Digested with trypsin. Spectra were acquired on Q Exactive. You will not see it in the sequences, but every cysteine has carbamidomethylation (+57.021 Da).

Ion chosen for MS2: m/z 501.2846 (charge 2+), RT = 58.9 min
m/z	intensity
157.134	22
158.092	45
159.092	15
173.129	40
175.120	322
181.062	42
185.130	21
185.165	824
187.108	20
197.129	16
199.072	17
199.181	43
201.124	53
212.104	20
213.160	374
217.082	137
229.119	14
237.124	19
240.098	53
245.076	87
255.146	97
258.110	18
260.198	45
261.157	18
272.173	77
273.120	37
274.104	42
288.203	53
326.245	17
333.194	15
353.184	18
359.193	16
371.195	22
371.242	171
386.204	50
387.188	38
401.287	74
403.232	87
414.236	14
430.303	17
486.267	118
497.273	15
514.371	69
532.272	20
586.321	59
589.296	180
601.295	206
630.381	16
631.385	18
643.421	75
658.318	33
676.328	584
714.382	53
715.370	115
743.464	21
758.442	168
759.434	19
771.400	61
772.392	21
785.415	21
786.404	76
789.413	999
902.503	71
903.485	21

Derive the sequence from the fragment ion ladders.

The 2+ precursor ion, m/z 501.2846, has neutral mass 1000.555 Da.

y ladder from the C-terminus, baseline water + proton = 19.018:
y1 175.120: +156.102 = R
y3 403.232: +228.112 = a gap that fits D + L/I, or E + V, or M + P (order open)
y4 532.272: +129.040 = E
y5 589.296: +57.024 = G
y6 676.328: +87.032 = S
y7 789.413: +113.085 = L/I
y8 902.503: +113.090 = L/I
From the final y ion to the full peptide (MH+): 99.06 = V

Stepping through the b ions from the N-terminus, beginning from a proton (1.007):
b2 213.160: +212.153 = a gap that fits L/I + V (order open)
b3 326.245: +113.085 = L/I

That gives VLLSGE[gap 228.112]R; these steps do not settle the rest. L is written for L/I.

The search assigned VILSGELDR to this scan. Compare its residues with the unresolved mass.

LD accounts for the 228.112 gap (calc. 228.111).
The whole peptide comes to 1000.555 Da, against 1000.555 measured.

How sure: very high, 99%
Marked peaks:
- 158.09: y1-NH3
- 173.13: int. LS-CO
- 175.12: y1
- 185.17: a2
- 201.12: int. LS
- 213.16: b2
- 229.12: int. LD
- 273.12: y2-NH3
- 274.10: int. SGE
- 326.25: b3
- 386.20: y3-NH3
- 387.19: int. LSGE
- 403.23: y3
- 532.27: y4
- 589.30: y5
- 658.32: y6-H2O
- 676.33: y6
- 771.40: y7-H2O
- 772.39: y7-NH3
- 789.41: y7
- 902.50: y8